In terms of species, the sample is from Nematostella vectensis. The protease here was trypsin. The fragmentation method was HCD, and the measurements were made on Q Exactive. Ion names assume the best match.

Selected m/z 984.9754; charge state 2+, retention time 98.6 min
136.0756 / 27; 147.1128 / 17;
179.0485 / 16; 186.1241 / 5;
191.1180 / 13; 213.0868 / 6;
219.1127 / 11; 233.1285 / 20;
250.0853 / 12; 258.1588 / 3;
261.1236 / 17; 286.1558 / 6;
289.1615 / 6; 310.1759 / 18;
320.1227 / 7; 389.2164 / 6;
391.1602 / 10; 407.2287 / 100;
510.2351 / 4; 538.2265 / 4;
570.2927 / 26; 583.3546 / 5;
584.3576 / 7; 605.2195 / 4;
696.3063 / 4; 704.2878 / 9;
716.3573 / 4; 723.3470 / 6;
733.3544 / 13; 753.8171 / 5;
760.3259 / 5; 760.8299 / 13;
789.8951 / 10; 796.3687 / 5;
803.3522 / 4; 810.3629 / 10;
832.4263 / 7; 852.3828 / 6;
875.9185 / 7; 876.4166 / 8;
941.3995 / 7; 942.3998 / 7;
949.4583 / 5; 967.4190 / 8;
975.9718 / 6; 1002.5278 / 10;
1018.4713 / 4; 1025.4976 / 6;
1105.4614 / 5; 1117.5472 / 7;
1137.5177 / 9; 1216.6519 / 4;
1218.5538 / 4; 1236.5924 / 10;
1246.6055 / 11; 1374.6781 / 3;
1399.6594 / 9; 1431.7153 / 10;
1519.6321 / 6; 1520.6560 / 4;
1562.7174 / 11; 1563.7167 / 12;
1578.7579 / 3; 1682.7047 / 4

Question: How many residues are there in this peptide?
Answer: 17 residues in total.

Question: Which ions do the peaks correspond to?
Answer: 136.0756: immonium Y; 147.1128: y1; 186.1241: int. GK; 191.1180: a2; 219.1127: b2; 233.1285: int. YP-CO; 261.1236: int. YP; 310.1759: y2; 320.1227: int. FGD; 389.2164: y3-H2O; 391.1602: b4; 407.2287: y3; 510.2351: a5; 538.2265: b5; 570.2927: y4; 716.3573: y12²⁺; 723.3470: b7; 733.3544: y5; 789.8951: y13²⁺; 832.4263: y6; 852.3828: b8; 875.9185: y15²⁺; 876.4166: y15²⁺ isotope; 949.4583: y16²⁺; 967.4190: b9; 975.9718: precursor-H2O²⁺; 1002.5278: y8; 1117.5472: y9; 1137.5177: b11; 1236.5924: b12; 1246.6055: y10; 1374.6781: y11; 1399.6594: b13; 1431.7153: y12; 1562.7174: b14; 1563.7167: b14 isotope

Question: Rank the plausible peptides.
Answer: AFGDFGKEDGLVYYPYK [high, 99%]

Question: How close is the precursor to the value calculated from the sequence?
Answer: We calculate m/z 984.9725, so the error is +2.9 ppm.